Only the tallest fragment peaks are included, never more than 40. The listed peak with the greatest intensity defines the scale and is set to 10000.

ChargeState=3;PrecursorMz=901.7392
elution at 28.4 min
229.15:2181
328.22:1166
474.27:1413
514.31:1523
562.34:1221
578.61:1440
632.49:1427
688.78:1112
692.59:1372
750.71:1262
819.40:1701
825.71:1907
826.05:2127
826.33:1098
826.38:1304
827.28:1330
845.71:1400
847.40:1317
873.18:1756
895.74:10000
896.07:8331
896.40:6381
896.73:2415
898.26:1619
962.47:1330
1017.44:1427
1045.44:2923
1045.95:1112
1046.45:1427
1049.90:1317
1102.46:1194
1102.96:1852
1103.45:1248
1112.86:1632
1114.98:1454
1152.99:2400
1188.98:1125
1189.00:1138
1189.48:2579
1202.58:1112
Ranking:
1) EVVATNGDTHLGGEDFDQRVMEHF (probable, 90%)
Modifications: none
Precursor error: -2.7 ppm
Backbone bonds with an ion: 6 of 23
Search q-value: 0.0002
Protein match: Endoplasmic reticulum chaperone BiP (HSPA5, P11021)
Protein positions: 243-266
Species: Homo sapiens
Observed mass: 2702.196 Da
Peaks accounted for:
229.15:2181 "b2"
328.22:1166 "b3"
474.27:1413 "none"
514.31:1523 "none"
562.34:1221 "none"
578.61:1440 "none"
632.49:1427 "none"
688.78:1112 "none"
692.59:1372 "none"
750.71:1262 "none"
819.40:1701 "none"
825.71:1907 "none"
826.05:2127 "y22+++"
826.33:1098 "none"
826.38:1304 "none"
827.28:1330 "none"
845.71:1400 "none"
847.40:1317 "none"
873.18:1756 "none"
895.74:10000 "prec-H2O+++"
896.07:8331 "none"
896.40:6381 "none"
896.73:2415 "none"
898.26:1619 "none"
962.47:1330 "none"
1017.44:1427 "y17++"
1045.44:2923 "y18++"
1045.95:1112 "none"
1046.45:1427 "none"
1049.90:1317 "none"
1102.46:1194 "none"
1102.96:1852 "y19++"
1103.45:1248 "none"
1112.86:1632 "none"
1114.98:1454 "none"
1152.99:2400 "y20++"
1188.98:1125 "none"
1189.00:1138 "y21++"
1189.48:2579 "none"
1202.58:1112 "none"

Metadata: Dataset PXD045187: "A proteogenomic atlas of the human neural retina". Organism(s): Homo sapiens. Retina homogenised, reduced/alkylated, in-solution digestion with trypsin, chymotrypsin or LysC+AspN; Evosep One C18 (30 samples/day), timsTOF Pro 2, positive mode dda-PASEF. Conditions of this sample: material: neural retina; clinical group: healthy (no visual impairment). Digest: chymotrypsin. MS/MS acquired on timsTOF Pro 2. Fragments were measured at unit resolution, so match them within 0.5 m/z.